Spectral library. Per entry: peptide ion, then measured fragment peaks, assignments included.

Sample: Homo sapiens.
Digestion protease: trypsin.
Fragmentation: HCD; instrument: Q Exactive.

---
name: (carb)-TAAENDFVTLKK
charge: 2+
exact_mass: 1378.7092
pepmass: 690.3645
peakList:
  129.10: 999  # y1-H2O
  198.09: 755  # b2-H2O
  147.11: 458  # y1
  1093.59: 357  # y9
  173.09: 317  # AE-CO internal
  964.55: 298  # y8
  287.14: 295  # b3
  489.34: 266  # y4
  1076.55: 265
  145.10: 249
  681.85: 239  # precursor-NH3 2+
  1164.63: 235  # y10
  220.16: 225
  130.09: 219  # y1-NH3
  216.10: 207  # b2
  1036.53: 204
  735.48: 191  # y6
  275.21: 180  # y2
  127.05: 175
  155.08: 175
  120.08: 170  # F immonium
  850.51: 160  # y7
  582.82: 145  # y10 2+
  187.04: 144
  361.25: 133
  248.16: 130
  145.06: 129  # b1
  201.09: 128  # AE internal
  176.02: 126
  1235.66: 126  # y11
  388.29: 126  # y3
  260.20: 125
  102.06: 121  # E immonium
  1107.57: 115
  669.36: 114
  157.13: 112
  1209.62: 110
  588.41: 109  # y5
  1208.61: 109
  244.13: 109
  668.86: 108
  1132.54: 107
  101.07: 104
  793.31: 104
  271.13: 102
  836.45: 102
  618.34: 100  # y11 2+
  204.13: 99
  143.08: 95  # AA internal
  1104.55: 95
  947.53: 92  # y8-NH3
  185.13: 92
  272.12: 90  # AAE internal
  255.15: 90
  607.38: 89
  398.20: 77
  210.03: 77
  115.09: 77  # AA-CO internal
  672.34: 74
  1075.58: 73  # y9-H2O
  270.11: 72
  476.21: 72  # NDFV internal
  178.05: 71
  660.32: 69
Confidence: highly likely

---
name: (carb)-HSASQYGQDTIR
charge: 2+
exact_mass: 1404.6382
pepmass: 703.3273
peakList:
  1225.58: 999  # y11
  110.07: 794  # H immonium
  1067.51: 716  # y9
  852.42: 621  # y7
  689.36: 512  # y6
  681.82: 508
  1138.55: 494  # y10
  153.08: 457  # a1
  672.82: 445
  225.10: 404
  181.07: 398  # b1
  389.25: 326  # y3
  178.05: 305
  175.12: 232  # y1
  980.48: 209  # y8
  322.11: 206
  391.14: 197
  294.12: 195
  220.27: 157
  210.03: 148
  251.08: 143
  519.19: 124
  292.10: 122
  1207.57: 118  # y11-H2O
  220.25: 117
  963.45: 107  # y8-NH3
  268.10: 98  # b2
  321.13: 96  # b3-H2O
  685.81: 92
  686.30: 90
  304.10: 90
  129.10: 89
  288.20: 89  # y2
  409.15: 89
  426.17: 86  # b4
  262.06: 82
  537.20: 80  # b5-NH3
  1049.50: 75  # y9-H2O
  136.08: 65  # Y immonium
  632.34: 64  # y5
  264.11: 62
  276.11: 58
  223.08: 57
  694.82: 56  # precursor-NH3 2+
  1067.80: 56
  875.04: 55
  365.16: 55
  248.11: 54
  302.47: 53
  1024.00: 51
  835.41: 51
  278.13: 51
  409.73: 49
  588.79: 48
  197.10: 47
  136.17: 47
  768.13: 45
  403.54: 45
  340.95: 44
  133.50: 42
  121.14: 39
Confidence: highly likely

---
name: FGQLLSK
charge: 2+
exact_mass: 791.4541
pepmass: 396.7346
peakList:
  120.08: 999  # F immonium
  645.39: 296  # y6
  234.14: 167  # y2
  299.17: 121  # GQL internal
  347.23: 94  # y3
  129.10: 83  # y1-H2O
  219.53: 83
  101.07: 82  # Q immonium
  177.10: 75  # a2
  186.09: 74  # GQ internal
  147.11: 67  # y1
  460.31: 65  # y4
  173.13: 55  # LS-CO internal
  571.35: 54  # y5-NH3
  205.10: 52  # b2
  283.14: 52
  333.16: 48  # b3
  588.37: 42  # y5
  628.37: 39  # y6-NH3
  130.09: 38  # y1-NH3
  216.13: 34  # y2-H2O
  591.39: 32
  103.05: 28
  412.26: 25  # GQLL internal
  244.17: 25
  570.36: 24  # y5-H2O
  136.08: 22
  175.12: 21
  201.12: 21  # LS internal
  197.13: 20
  544.31: 18
  196.10: 17
  110.07: 16
  255.15: 16
  355.23: 15  # QLL internal
  499.29: 15
  210.03: 14
  610.35: 14
  389.27: 13
  297.14: 13
  386.20: 13
  214.15: 13
  384.26: 12
  367.23: 12
  302.49: 12
  222.12: 12
  524.99: 12
  285.68: 12  # y5-H2O 2+
  115.09: 11
  129.07: 11
  227.18: 11  # LL internal
  141.10: 11
  143.12: 10
  444.28: 10
Confidence: almost certain

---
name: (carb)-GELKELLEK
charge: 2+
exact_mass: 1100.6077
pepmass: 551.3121
peakList:
  129.10: 999  # y1-H2O
  147.11: 565  # y1
  529.81: 539
  759.46: 528  # y6
  130.09: 435  # y1-NH3
  631.37: 431  # y5
  230.08: 431  # b2
  258.15: 424  # y2-H2O
  102.06: 371  # E immonium
  436.78: 315  # y7 2+
  613.36: 259  # y5-H2O
  872.55: 245  # y7
  276.16: 236  # y2
  126.09: 233
  187.07: 204
  502.32: 183  # y4
  713.39: 182  # b6
  542.80: 180  # precursor-NH3 2+
  484.31: 178  # y4-H2O
  343.16: 172  # b3
  220.05: 160
  101.04: 158  # b1
  228.13: 154
  136.08: 150
  492.29: 140  # y8-H2O 2+
  600.30: 133  # b5
  389.24: 130  # y3
  120.08: 112
  783.46: 109
  243.13: 105  # EL internal
  240.13: 105
  175.12: 97
  582.29: 96  # b5-H2O
  242.19: 95  # LK internal
  315.17: 91  # a3
  380.24: 90  # y6 2+
  371.23: 82  # y3-H2O
  119.08: 79
  648.38: 78
  670.38: 75
  726.44: 73
  485.26: 66  # ELLE internal
  215.14: 65  # EL-CO internal
  571.25: 62
  202.08: 61  # a2
  333.12: 60
  101.07: 60
  356.22: 60  # ELL internal
  226.12: 60
  159.08: 59
  428.74: 59
  684.33: 56
  595.35: 55
  178.05: 51
  495.22: 50
  201.12: 50
  110.07: 49
  826.46: 49  # b7
  210.03: 48
  597.40: 48
  557.29: 47
  696.36: 46  # b6-NH3
  873.49: 46
  776.44: 45
Confidence: highly likely